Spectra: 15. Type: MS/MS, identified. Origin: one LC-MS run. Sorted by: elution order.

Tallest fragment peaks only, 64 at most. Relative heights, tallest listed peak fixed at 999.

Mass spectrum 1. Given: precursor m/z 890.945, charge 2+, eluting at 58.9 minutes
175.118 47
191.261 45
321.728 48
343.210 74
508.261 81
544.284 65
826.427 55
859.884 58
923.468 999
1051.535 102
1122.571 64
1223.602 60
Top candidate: VSLEETAQPPNAPQGSR
Assignment confidence: 90%
PTMs: none
Calculated mass: 1779.8751 Da
Matched intensity: 82%
Peaks accounted for: 175.118 y(1), 544.284 y(5), 826.427 y(8), 923.468 y(9), 1051.535 y(10), 1122.571 y(11), 1223.602 y(12)

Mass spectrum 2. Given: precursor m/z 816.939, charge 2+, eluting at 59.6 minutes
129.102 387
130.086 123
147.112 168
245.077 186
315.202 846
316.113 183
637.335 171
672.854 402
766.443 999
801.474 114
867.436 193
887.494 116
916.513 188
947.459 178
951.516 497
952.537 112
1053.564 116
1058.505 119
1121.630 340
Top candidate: [Gln->pyro-Glu]-QKGSQGLGQPSGPLPAK
Assignment confidence: 90%
PTMs: cyclisation to pyroglutamate on the N-terminus
Calculated mass: 1631.8631 Da
Matched intensity: 69%
Peaks accounted for: 129.102 y(1)-H2O, 130.086 y(1)-NH3, 147.112 y(1), 315.202 y(3), 766.443 y(8), 867.436 b(9), 947.459 b(10)-NH3, 951.516 y(10), 1121.630 y(12)

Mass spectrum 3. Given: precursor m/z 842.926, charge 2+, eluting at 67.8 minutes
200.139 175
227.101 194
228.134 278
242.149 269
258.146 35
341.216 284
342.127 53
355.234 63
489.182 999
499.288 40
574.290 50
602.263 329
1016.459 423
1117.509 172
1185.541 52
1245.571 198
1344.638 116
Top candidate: NILVQTPESESPQSR
Assignment confidence: 90%
PTMs: none
Calculated mass: 1683.8428 Da
Matched intensity: 51%
Peaks accounted for: 200.139 a(2), 227.101 internal PE, 228.134 b(2), 341.216 b(3), 574.290 y(5), 1016.459 y(9), 1117.509 y(10), 1245.571 y(11), 1344.638 y(12)

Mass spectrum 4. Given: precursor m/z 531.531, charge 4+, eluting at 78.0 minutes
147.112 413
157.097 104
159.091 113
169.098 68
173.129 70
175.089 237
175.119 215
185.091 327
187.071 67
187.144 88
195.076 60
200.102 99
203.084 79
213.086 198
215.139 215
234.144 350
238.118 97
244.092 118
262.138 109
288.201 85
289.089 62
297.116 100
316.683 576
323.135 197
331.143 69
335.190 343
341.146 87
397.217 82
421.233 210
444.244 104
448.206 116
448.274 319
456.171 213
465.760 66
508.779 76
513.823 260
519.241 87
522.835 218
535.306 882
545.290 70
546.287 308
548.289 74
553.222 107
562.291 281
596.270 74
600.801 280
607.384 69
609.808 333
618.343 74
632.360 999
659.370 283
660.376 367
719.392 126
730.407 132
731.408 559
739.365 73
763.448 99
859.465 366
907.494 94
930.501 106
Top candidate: ETQDPLKLHSSPASPSLTSK
Assignment confidence: 90%
PTMs: none
Calculated mass: 2122.0906 Da
Matched intensity: 50%
Peaks accounted for: 147.112 y(1), 157.097 internal SP-CO, 169.098 internal PA, 185.091 internal SP, 187.144 internal LT-CO, 213.086 b(2)-H2O, 215.139 internal LT, 234.144 y(2), 244.092 internal QD, 316.683 y(6)^2, 335.190 y(3), 341.146 b(3)-H2O, 444.244 y(9)^2, 448.274 y(4), 456.171 b(4)-H2O, 535.306 y(5), 553.222 b(5)-H2O, 609.808 b(11)-H2O^2, 632.360 y(6), 719.392 y(7)

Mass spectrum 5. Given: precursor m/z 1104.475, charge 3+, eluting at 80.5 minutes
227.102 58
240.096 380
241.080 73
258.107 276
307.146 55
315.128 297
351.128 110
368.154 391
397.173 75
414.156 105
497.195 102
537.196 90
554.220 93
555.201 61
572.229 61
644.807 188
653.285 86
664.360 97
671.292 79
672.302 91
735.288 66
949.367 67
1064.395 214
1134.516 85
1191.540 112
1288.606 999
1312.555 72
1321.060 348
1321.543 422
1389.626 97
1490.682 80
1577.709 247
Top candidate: EQQEGVPNSDEGYWDSTTPGPEEDSASSGKK
Assignment confidence: 90%
PTMs: none
Calculated mass: 3310.4022 Da
Matched intensity: 77%
Peaks accounted for: 227.102 internal PE, 240.096 b(2)-H2O, 241.080 b(2)-NH3, 258.107 b(2), 315.128 internal QEG, 368.154 b(3)-H2O, 497.195 b(4)-H2O, 554.220 b(5)-H2O, 555.201 b(5)-NH3, 572.229 b(5), 644.807 y(13)^2, 653.285 b(6)-H2O, 664.360 y(7), 671.292 b(6), 1134.516 y(11), 1191.540 y(12), 1288.606 y(13), 1312.555 y(25)-NH3^2, 1321.060 y(25)^2, 1389.626 y(14), 1490.682 y(15), 1577.709 y(16)

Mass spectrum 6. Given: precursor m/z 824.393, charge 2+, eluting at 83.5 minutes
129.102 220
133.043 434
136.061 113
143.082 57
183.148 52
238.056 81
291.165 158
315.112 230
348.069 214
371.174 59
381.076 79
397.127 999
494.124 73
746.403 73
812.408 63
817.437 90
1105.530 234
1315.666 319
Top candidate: ATC[Carbamidomethyl]PLC[Carbamidomethyl]QAELNVGSK
Assignment confidence: 90%
PTMs: carbamidomethylation on C3 and carbamidomethylation on C6
Calculated mass: 1646.7756 Da
Matched intensity: 51%
Peaks accounted for: 129.102 y(1)-H2O, 133.043 imm. C(cam), 291.165 y(3), 315.112 b(3)-H2O, 371.174 internal C[Carbamidomethyl]PL, 746.403 y(7), 817.437 y(8), 1105.530 y(10), 1315.666 y(12)

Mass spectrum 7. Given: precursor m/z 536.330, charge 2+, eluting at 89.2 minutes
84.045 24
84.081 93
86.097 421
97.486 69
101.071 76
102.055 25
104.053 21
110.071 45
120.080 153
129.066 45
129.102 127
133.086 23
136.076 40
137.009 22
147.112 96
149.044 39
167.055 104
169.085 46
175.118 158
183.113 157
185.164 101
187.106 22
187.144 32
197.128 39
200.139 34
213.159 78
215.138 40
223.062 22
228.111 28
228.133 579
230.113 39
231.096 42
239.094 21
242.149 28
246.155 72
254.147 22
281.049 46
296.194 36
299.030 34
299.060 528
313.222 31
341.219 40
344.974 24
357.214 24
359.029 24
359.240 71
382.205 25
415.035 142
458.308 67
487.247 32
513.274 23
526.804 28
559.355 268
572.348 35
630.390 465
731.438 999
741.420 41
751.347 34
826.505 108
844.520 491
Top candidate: GAVLTATVLAR
Assignment confidence: 99%
PTMs: none
Calculated mass: 1070.6448 Da
Matched intensity: 64%
Peaks accounted for: 86.097 imm. L/I, 101.071 a(2), 129.066 b(2), 175.118 y(1), 185.164 internal VL-CO, 187.144 internal LT-CO, 197.128 internal LT-H2O, 200.139 a(3), 213.159 internal VL, 215.138 internal LT, 228.133 b(3), 246.155 y(2), 313.222 a(4), 341.219 b(4), 357.214 y(7)-H2O^2, 359.240 y(3), 458.308 y(4), 559.355 y(5), 630.390 y(6), 731.438 y(7), 826.505 b(9), 844.520 y(8)

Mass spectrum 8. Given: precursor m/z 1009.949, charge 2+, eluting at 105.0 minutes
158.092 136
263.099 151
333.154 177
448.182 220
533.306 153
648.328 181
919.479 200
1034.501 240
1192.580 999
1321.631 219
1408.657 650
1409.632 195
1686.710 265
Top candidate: NAFDYSEGTDTAVDLTSGR
Assignment confidence: 99%
PTMs: none
Calculated mass: 2017.8865 Da
Matched intensity: 84%
Peaks accounted for: 158.092 a(2), 333.154 b(3), 448.182 b(4), 533.306 y(5), 648.328 y(6), 919.479 y(9), 1034.501 y(10), 1192.580 y(12), 1321.631 y(13), 1408.657 y(14)

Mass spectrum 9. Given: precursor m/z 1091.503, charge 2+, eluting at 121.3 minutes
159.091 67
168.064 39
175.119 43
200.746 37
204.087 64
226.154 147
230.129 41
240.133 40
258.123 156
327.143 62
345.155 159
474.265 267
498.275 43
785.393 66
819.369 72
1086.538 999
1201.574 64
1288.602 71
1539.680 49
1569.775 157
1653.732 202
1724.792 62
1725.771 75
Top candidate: WASLADSYSDPGLTEDGLER
Assignment confidence: 99%
PTMs: none
Calculated mass: 2180.9862 Da
Matched intensity: 76%
Peaks accounted for: 159.091 imm. W, 175.119 y(1), 230.129 a(2), 258.123 b(2), 327.143 b(3)-H2O, 345.155 b(3), 474.265 y(4), 819.369 y(7), 1086.538 y(10), 1201.574 y(11), 1288.602 y(12), 1653.732 y(15), 1724.792 y(16)

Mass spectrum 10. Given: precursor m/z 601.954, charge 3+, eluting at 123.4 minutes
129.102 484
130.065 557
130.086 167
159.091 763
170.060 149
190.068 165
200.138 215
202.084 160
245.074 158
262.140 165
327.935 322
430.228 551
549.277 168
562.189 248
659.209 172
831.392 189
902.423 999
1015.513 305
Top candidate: WDEMNILATYHPADK
Assignment confidence: 90%
PTMs: none
Calculated mass: 1802.8298 Da
Matched intensity: 74%
Peaks accounted for: 129.102 y(1)-H2O, 130.086 y(1)-NH3, 159.091 imm. W, 245.074 internal DE, 262.140 y(2), 430.228 y(4), 549.277 y(5)-H2O, 562.189 b(4), 659.209 b(5)-NH3, 831.392 y(7), 902.423 b(7), 1015.513 y(9)

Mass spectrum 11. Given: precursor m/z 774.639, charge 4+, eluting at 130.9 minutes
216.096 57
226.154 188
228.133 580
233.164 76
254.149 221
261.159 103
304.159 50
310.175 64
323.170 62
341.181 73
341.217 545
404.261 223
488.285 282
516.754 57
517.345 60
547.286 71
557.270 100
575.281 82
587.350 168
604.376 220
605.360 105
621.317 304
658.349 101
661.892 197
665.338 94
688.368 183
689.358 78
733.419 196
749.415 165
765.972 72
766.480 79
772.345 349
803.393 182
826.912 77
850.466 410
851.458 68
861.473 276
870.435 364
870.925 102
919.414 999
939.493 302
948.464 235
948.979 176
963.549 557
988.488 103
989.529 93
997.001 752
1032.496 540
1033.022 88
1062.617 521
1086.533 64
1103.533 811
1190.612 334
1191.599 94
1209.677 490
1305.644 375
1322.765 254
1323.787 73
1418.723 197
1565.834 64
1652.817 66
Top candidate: KPSENTDFLAPGVSSFIDSNQQESITKR
Assignment confidence: 99%
PTMs: none
Calculated mass: 3094.5207 Da
Matched intensity: 47%
Peaks accounted for: 216.096 internal NT, 226.154 b(2), 233.164 internal FL-CO, 254.149 internal PGV, 261.159 internal FL, 341.181 internal PGVS, 404.261 y(3), 516.754 b(9)^2, 517.345 y(4), 575.281 internal PGVSSF, 587.350 y(5)-NH3, 604.376 y(5), 733.419 y(6), 772.345 b(7), 826.912 y(14)^2, 861.473 y(7), 870.435 y(15)^2, 919.414 b(8), 948.464 y(17)^2, 988.488 y(18)-NH3^2, 989.529 y(8), 1032.496 b(9), 1103.533 b(10), 1190.612 y(10), 1305.644 y(11), 1418.723 y(12), 1652.817 y(14)

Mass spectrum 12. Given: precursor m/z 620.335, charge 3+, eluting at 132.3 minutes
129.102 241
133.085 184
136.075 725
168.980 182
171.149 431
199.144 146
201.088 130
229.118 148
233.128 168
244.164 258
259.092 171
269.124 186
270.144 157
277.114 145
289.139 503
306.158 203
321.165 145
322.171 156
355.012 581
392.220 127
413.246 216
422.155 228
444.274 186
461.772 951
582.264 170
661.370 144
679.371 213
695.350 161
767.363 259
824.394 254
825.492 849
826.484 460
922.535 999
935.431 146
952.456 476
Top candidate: VVEEYFVAPPGNISLPK
Assignment confidence: 90%
PTMs: none
Calculated mass: 1857.9877 Da
Matched intensity: 56%
Protein match: Glutamyl-tRNA(Gln) amidotransferase subunit C, mitochondrial (GATC, G7N5Y7)
Protein positions: 110-126
Protein's organism: Macaca mulatta
Peaks accounted for: 129.102 y(1)-H2O, 136.075 imm. Y, 171.149 a(2), 199.144 b(2), 229.118 internal VE, 244.164 y(2), 259.092 internal EE, 269.124 internal PGN, 413.246 y(8)^2, 422.155 internal EEY, 444.274 y(4), 461.772 y(9)^2, 767.363 b(6), 825.492 y(8), 922.535 y(9)

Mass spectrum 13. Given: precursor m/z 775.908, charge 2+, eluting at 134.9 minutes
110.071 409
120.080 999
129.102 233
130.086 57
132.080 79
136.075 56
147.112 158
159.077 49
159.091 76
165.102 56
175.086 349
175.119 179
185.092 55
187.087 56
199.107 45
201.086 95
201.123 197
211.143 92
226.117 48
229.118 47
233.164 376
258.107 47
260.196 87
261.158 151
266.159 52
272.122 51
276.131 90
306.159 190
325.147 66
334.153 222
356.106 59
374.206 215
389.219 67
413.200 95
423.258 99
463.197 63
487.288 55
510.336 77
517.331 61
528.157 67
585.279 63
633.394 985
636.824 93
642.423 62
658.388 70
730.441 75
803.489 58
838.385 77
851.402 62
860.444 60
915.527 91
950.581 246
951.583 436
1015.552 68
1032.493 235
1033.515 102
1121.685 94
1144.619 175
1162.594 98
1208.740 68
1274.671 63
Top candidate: LFQEDDGIPLYLK
Assignment confidence: 99%
PTMs: none
Calculated mass: 1549.8028 Da
Matched intensity: 43%
Peaks accounted for: 120.080 imm. F, 129.102 y(1)-H2O, 130.086 y(1)-NH3, 136.075 imm. Y, 147.112 y(1), 233.164 a(2), 260.196 y(2), 261.158 b(2), 374.206 internal PLY, 389.219 b(3), 423.258 y(3), 487.288 internal IPLY, 633.394 y(5), 636.824 y(11)-H2O^2, 1015.552 y(9)-H2O, 1162.594 y(10)

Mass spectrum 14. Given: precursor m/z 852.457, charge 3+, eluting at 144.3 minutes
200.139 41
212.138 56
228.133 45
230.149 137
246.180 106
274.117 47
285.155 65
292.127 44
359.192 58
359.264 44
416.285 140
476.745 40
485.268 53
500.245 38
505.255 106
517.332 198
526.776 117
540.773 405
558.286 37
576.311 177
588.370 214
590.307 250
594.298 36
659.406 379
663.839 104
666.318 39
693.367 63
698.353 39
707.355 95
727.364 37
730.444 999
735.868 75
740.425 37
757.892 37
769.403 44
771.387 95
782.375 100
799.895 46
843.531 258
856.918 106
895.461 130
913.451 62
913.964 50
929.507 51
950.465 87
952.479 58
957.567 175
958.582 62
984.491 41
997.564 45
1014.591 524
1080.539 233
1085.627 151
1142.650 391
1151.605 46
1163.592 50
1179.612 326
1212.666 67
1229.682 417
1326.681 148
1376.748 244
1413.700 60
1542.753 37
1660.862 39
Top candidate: TKEQASHLGGAVFSGAGNIAAATGLVK
Assignment confidence: 99%
PTMs: none
Calculated mass: 2554.3503 Da
Matched intensity: 87%
Peaks accounted for: 200.139 internal NI-CO, 212.138 b(2)-H2O, 228.133 internal NI, 230.149 b(2), 246.180 y(2), 274.117 internal FSG-H2O, 285.155 internal GNI, 292.127 internal FSG, 359.192 b(3), 359.264 y(3), 416.285 y(4), 476.745 b(9)^2, 505.255 b(10)^2, 517.332 y(5), 540.773 b(11)^2, 558.286 b(5), 588.370 y(6), 590.307 b(12)^2, 659.406 y(7), 663.839 b(13)^2, 698.353 b(14)-H2O^2, 707.355 b(14)^2, 730.444 y(8), 735.868 b(15)^2, 771.387 b(16)^2, 782.375 b(7), 799.895 b(17)^2, 843.531 y(9), 856.918 b(18)^2, 895.461 b(8), 913.451 b(19)^2, 952.479 b(9), 957.567 y(10), 984.491 b(21)^2, 997.564 y(11)-NH3, 1014.591 y(11), 1080.539 b(11), 1085.627 y(12), 1142.650 y(13), 1151.605 a(12), 1179.612 b(12), 1229.682 y(14), 1326.681 b(13), 1376.748 y(15), 1413.700 b(14)

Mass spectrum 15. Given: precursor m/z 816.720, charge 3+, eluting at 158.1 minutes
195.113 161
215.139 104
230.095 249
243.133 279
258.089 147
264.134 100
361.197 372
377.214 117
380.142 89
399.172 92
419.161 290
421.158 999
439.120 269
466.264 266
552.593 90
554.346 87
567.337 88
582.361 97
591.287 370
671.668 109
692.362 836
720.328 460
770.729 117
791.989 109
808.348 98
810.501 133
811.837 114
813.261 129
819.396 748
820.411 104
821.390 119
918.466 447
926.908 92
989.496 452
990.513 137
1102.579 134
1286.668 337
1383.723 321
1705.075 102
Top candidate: IETDYWPC[Carbamidomethyl]PPSLAVVETEWR
Assignment confidence: 99%
PTMs: carbamidomethylation on C8
Calculated mass: 2447.1467 Da
Matched intensity: 63%
Peaks accounted for: 195.113 internal PP, 215.139 a(2), 230.095 internal PC[Carbamidomethyl]-CO, 243.133 b(2), 258.089 internal PC[Carbamidomethyl], 361.197 y(2), 380.142 internal TDY, 466.264 internal PPSLA, 591.287 y(4), 692.362 y(12)^2, 720.328 y(5), 808.348 b(6), 819.396 y(6), 918.466 y(7), 989.496 y(8), 1102.579 y(9), 1286.668 y(11), 1383.723 y(12)

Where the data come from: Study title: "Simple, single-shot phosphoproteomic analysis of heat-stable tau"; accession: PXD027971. Species listed for the study: Macaca mulatta and Rattus norvegicus. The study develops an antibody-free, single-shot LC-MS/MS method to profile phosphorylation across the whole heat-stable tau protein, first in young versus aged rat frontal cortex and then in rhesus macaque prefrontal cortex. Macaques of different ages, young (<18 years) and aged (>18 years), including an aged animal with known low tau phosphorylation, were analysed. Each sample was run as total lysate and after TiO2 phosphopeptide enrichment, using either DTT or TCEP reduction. Recorded for this sample: material: dorsolateral prefrontal cortex; time: 7 years of age; age group: young; extract: heat-stable fraction, total lysate (unenriched). Proteins were subjected to digestion with trypsin. Measured on Q Exactive.